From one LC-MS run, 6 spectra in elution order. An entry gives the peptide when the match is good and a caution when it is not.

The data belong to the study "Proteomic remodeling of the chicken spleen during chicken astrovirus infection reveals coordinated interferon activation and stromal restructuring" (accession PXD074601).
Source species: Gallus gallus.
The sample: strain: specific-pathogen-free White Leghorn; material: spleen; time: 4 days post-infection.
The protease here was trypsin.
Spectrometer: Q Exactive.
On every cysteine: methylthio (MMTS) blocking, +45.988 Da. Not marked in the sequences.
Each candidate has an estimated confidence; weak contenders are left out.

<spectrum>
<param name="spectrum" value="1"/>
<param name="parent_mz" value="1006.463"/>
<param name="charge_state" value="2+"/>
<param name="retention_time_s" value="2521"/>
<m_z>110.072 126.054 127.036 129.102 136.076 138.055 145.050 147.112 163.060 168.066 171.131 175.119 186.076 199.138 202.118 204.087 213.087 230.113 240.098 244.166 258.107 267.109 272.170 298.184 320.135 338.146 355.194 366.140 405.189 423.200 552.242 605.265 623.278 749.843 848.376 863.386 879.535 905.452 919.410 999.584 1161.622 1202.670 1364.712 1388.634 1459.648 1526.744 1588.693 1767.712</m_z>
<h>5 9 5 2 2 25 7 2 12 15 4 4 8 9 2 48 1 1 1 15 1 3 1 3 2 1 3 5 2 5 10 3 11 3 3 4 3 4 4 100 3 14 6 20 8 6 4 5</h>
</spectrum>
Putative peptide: TPSHEAPAETAASMEQEPK with an M+1 precursor, high
Cleavages seen: 8 of 18
Neutral mass: 2010.911 Da (M+1 peak)
Peaks accounted for:
- 110.072: H immonium
- 129.102: y1-H2O
- 147.112: y1
- 230.113: int(AAS)
- 244.166: y2
- 320.135: int(HEA-H2O)
- 338.146: int(HEA)
- 355.194: y3-H2O
- 405.189: b4-H2O
- 423.200: b4
- 552.242: b5
- 605.265: b6-H2O
- 623.278: b6
- 848.376: y7
- 863.386: y16++
- 919.410: y8
- 1388.634: y13
- 1459.648: y14
- 1588.693: y15

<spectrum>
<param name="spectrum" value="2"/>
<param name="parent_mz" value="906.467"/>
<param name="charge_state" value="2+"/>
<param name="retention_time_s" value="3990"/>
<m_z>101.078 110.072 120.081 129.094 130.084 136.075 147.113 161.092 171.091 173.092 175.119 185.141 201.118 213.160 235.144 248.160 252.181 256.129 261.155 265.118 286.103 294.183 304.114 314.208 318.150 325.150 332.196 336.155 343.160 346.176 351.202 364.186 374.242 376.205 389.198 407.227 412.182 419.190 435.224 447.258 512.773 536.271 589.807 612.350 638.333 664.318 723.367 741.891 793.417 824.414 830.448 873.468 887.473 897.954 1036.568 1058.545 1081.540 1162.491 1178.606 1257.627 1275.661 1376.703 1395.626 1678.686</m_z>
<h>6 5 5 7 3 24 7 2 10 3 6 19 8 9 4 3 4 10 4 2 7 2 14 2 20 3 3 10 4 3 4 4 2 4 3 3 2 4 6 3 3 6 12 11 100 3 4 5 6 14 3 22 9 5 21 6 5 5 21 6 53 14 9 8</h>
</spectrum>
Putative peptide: ATYVTPPGHGFAPGPVSR with an M+1 precursor, very high
Cleavages seen: 10 of 17
Neutral mass: 1810.919 Da (M+1 peak)
Peaks accounted for:
- 110.072: H immonium
- 120.081: F immonium
- 136.075: Y immonium
- 173.092: b2
- 175.119: y1
- 265.118: int(TY)
- 336.155: b3
- 346.176: int(TYV-H2O)
- 351.202: int(PGPV)
- 364.186: int(TYV)
- 407.227: a4
- 435.224: b4
- 512.773: y10++
- 536.271: b5
- 589.807: y12++
- 612.350: y6
- 638.333: y13++
- 830.448: y8
- 887.473: y9
- 1178.606: y12
- 1275.661: y13
- 1376.703: y14

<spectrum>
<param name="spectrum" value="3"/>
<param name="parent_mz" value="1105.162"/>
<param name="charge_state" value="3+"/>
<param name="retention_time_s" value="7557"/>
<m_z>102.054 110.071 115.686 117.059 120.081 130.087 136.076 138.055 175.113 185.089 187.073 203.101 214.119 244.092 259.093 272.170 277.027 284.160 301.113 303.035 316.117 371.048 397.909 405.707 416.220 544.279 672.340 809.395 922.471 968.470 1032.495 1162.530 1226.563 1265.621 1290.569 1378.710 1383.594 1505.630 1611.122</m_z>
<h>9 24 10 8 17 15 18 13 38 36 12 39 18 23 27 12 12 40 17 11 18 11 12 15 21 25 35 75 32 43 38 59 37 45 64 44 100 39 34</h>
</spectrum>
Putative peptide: TTVNEGEEEEEEGEEEILEDVIHQQGSPR with an M+2 precursor, high
Cleavages seen: 12 of 28
Neutral mass: 3312.464 Da (M+2 peak)
Peaks accounted for:
- 102.054: E immonium
- 110.071: H immonium
- 185.089: b2-H2O
- 203.101: b2
- 214.119: int(VN)
- 244.092: int(NE)
- 259.093: int(EE)
- 272.170: y2
- 284.160: b3-H2O
- 301.113: int(NEG)
- 416.220: b4
- 544.279: y5
- 672.340: y6
- 809.395: y7
- 922.471: y8
- 968.470: y17++
- 1226.563: y21++
- 1265.621: y11
- 1378.710: y12
- 1505.630: y26++

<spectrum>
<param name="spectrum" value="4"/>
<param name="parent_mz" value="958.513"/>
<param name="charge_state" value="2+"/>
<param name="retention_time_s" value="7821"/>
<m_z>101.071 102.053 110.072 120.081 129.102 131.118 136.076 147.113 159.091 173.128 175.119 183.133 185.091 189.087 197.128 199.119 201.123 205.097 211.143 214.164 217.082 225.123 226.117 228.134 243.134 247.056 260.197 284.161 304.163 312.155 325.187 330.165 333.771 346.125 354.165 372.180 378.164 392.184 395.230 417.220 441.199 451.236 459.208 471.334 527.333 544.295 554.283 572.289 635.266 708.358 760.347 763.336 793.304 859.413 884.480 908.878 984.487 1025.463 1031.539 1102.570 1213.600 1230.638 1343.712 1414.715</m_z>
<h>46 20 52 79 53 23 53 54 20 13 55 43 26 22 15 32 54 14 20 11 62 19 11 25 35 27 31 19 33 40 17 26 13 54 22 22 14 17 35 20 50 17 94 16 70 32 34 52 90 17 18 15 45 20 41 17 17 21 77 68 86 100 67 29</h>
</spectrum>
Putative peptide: LSEELIQAFNNEGPIIK with an M+1 precursor, very high
Cleavages seen: 8 of 16
Neutral mass: 1915.011 Da (M+1 peak)
Peaks accounted for:
- 101.071: Q immonium
- 120.081: F immonium
- 129.102: y1-H2O
- 147.113: y1
- 173.128: a2
- 189.087: int(SE-CO)
- 201.123: b2
- 211.143: int(PI)
- 217.082: int(SE)
- 225.123: int(EL-H2O)
- 243.134: int(EL)
- 260.197: y2
- 312.155: b3-H2O
- 330.165: b3
- 346.125: int(SEE)
- 441.199: b4-H2O
- 459.208: b4
- 544.295: a5
- 554.283: b5-H2O
- 572.289: b5
- 1031.539: b9
- 1230.638: y11

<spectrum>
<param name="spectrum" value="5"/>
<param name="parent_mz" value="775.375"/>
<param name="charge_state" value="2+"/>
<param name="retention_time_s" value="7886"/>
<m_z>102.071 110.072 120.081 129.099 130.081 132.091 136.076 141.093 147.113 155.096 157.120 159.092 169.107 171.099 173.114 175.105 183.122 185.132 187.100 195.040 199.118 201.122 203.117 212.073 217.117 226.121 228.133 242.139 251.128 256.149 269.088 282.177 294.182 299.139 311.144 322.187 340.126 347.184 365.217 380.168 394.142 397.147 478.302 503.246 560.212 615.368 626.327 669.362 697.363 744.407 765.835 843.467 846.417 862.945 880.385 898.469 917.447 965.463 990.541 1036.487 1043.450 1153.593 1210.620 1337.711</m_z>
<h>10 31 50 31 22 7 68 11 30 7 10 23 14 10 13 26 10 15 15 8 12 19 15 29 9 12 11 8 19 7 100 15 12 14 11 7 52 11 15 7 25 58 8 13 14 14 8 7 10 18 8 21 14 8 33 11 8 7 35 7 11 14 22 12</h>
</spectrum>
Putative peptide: N[Ammonia-loss]NGAGYFVEHLAFK, very low or NN[Ammonia-loss]GAGYFVEHLAFK, very low
Neutral mass: 1548.735 Da
Peaks accounted for (best match):
- 110.072: H immonium
- 120.081: F immonium
- 136.076: Y immonium
- 147.113: y1
- 195.040: b2-NH3
- 269.088: b3
- 294.182: y2
- 322.187: int(HLA)
- 340.126: b4
- 365.217: y3
- 397.147: b5
- 478.302: y4
- 560.212: b6
- 615.368: y5
- 744.407: y6
- 843.467: y7
- 990.541: y8
- 1153.593: y9
- 1210.620: y10

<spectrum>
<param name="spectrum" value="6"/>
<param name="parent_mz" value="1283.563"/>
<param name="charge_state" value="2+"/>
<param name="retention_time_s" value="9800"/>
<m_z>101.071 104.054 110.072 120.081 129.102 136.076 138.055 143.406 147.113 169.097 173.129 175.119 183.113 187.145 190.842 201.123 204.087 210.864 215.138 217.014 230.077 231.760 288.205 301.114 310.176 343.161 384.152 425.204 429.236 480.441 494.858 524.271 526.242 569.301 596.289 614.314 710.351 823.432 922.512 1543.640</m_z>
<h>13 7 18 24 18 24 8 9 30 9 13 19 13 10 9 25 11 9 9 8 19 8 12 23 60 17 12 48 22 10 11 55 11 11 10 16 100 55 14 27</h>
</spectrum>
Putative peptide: VTLDNAFMENCDENVLWVDYK with an M+2 precursor, very high
Cleavages seen: 11 of 20
Neutral mass: 2565.111 Da (M+2 peak)
Peaks accounted for:
- 104.054: M immonium
- 120.081: F immonium
- 129.102: y1-H2O
- 136.076: Y immonium
- 147.113: y1
- 173.129: a2
- 183.113: b2-H2O
- 187.145: int(TL-CO)
- 201.123: b2
- 215.138: int(TL)
- 230.077: int(DN)
- 301.114: int(DNA)
- 310.176: y2
- 343.161: int(LDN)
- 425.204: y3
- 429.236: b4
- 524.271: y4
- 614.314: b6
- 710.351: y5
- 823.432: y6
- 922.512: y7
- 1543.640: y12